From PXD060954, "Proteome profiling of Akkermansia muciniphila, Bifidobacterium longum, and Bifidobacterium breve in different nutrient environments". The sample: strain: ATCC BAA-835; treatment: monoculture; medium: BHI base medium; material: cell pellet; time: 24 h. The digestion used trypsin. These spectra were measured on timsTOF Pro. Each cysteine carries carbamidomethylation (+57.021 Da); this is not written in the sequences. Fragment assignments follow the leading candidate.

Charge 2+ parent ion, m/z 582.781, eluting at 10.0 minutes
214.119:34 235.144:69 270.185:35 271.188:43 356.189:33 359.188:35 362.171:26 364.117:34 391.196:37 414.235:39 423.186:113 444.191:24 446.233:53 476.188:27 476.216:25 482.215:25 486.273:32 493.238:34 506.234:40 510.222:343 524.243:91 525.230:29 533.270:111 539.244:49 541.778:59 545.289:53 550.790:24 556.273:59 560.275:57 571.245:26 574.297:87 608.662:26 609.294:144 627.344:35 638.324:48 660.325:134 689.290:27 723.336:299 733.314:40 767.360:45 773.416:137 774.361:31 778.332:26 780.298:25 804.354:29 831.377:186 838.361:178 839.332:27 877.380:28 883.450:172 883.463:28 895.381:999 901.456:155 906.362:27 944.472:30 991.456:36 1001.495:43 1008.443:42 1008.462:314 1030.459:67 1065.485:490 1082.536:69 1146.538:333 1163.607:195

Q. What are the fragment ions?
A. y3 +M(ox)EK (423.186), y4 +S (510.222), y5 +V (609.294), y6 +N (723.336), y6 2+ (362.171), y7 +D (838.361), y8 +G (895.381), y9 +I (1008.462), y10 +G (1065.485), b3 +VGI (270.185), b6 +GDN (556.273), y5-CH4SO (545.289), y7-CH4SO (774.361), y8-H2O (877.380), y9-CH4SO (944.472), y10-CH4SO (1001.495), y10-H2O 2+ (524.243), b6-NH3 (539.244), b7-NH3 (638.324), internal NV (214.119), internal SM(ox)E (364.117)

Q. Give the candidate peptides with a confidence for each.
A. VGIGDNVSM(ox)EK
Certainty: firm

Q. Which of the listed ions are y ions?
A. y3, y4, y5, y6, y7, y8, y9 and y10.

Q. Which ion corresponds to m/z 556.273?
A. That peak, m/z 556.273, is b6: the first 6 residues (VGIGDN), charge 1+.

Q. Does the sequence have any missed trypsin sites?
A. There are none.